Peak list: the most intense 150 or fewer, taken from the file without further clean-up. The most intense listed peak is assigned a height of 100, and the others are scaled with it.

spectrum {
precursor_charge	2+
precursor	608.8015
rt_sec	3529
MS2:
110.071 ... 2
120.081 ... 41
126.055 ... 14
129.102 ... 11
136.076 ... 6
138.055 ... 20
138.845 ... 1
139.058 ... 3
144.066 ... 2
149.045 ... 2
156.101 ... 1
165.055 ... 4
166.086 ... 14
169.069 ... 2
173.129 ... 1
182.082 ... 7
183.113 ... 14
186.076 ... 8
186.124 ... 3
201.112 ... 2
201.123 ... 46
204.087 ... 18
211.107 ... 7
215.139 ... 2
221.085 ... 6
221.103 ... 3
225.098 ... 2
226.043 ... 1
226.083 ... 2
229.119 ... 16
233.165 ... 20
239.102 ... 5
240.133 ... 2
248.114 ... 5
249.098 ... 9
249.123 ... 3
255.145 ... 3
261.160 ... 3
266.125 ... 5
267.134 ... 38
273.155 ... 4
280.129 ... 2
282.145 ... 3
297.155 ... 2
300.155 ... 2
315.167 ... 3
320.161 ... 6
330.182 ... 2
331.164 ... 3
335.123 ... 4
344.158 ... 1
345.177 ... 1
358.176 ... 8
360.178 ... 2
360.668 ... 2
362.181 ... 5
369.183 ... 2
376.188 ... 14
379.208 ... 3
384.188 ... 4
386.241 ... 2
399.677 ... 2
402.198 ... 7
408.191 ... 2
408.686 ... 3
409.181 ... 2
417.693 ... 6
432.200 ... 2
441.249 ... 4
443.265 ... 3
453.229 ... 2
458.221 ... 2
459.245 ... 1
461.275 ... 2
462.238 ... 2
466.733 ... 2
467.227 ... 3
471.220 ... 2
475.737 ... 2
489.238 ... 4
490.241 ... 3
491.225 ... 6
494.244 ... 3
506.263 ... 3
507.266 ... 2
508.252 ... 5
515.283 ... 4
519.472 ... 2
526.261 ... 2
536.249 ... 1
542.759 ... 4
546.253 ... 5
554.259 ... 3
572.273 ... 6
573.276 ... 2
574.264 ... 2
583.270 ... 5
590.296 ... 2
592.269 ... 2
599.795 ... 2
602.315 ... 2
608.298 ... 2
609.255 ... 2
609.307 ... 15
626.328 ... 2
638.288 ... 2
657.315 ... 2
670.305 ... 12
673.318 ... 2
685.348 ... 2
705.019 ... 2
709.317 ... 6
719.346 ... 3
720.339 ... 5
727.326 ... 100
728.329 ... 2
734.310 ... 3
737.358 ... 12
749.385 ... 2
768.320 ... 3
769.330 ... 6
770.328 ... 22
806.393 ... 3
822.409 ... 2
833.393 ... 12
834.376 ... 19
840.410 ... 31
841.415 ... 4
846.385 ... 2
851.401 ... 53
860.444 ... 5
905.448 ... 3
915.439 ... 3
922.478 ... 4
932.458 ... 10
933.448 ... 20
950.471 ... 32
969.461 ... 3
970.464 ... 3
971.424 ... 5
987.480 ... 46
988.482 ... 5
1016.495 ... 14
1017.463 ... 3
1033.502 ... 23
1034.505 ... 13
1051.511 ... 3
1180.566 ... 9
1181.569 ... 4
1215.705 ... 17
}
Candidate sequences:
1) QHLETQNVTF - confident
Theoretical neutral mass: 1215.5884 Da; Precursor mass error: +0.0 ppm; Matched intensity: 34%; Backbone bonds with an ion: 7 of 9; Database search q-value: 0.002; From protein: Protein Daple (CCDC88C, Q9P219); Position in protein: 1081-1090; Species: Homo sapiens
Interpreted peaks: 110.071 (imm H), 120.081 (imm F), 166.086 (y1), 248.114 (b2-H2O), 249.098 (b2-NH3), 249.123 (y2-H2O), 266.125 (b2), 267.134 (y2), 297.155 (int NVT-H2O), 315.167 (int NVT), 344.158 (int TQN), 360.178 (b6-H2O++), 360.668 (b6-NH3++), 362.181 (b3-NH3), 369.183 (b6++), 379.208 (b3), 417.693 (b7-NH3++), 462.238 (y4-H2O), 466.733 (b8-H2O++), 467.227 (b8-NH3++), 475.737 (b8++), 491.225 (b4-NH3), 508.252 (b4), 526.261 (b9++), 590.296 (y5-H2O), 592.269 (b5-NH3), 599.795 (precursor-H2O++), 719.346 (b6-H2O), 720.339 (b6-NH3), 737.358 (b6), 833.393 (b7-H2O), 834.376 (b7-NH3), 851.401 (b7), 922.478 (a8), 932.458 (b8-H2O), 933.448 (b8-NH3), 950.471 (b8), 1033.502 (b9-H2O), 1034.505 (b9-H2O M+1), 1051.511 (b9)
Looks chimeric with: EVFIGSKESGY (2+), giving 182.082 (y1), 229.119 (b2), 239.102 (y2), 376.188 (b3), 583.270 (y5), 670.305 (y6), 727.326 (y7), 840.410 (y8), 987.480 (y9)

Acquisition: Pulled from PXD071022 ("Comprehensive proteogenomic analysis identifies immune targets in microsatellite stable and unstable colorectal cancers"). Sample origin: Homo sapiens. Experimental condition: material: primary tumor tissue (colon); clinical group: colorectal adenocarcinoma; extract: HLA class I peptides (W6/32 immunoprecipitation). Digestion enzyme: none used. The measurements were made on Orbitrap Ascend.